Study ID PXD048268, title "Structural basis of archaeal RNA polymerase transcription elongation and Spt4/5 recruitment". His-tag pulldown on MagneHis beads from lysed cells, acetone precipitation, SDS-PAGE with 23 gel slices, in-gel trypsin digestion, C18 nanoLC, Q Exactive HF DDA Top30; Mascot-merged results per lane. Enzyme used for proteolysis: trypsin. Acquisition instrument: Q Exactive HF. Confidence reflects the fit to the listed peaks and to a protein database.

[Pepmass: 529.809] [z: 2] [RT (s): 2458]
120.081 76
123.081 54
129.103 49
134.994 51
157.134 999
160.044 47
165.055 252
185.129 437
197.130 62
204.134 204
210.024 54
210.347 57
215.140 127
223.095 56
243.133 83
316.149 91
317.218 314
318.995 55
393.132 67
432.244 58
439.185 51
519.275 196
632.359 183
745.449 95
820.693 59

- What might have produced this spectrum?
  ALEILSDLGK (secure)

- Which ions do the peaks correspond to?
  204.134 (y2); 317.218 (y3); 432.244 (y4); 519.275 (y5); 632.359 (y6); 745.449 (y7); 185.129 (b2); 129.103 (y1-H2O); 157.134 (a2); 215.140 (internal LE-CO); 243.133 (internal LE); 316.149 (internal LSD)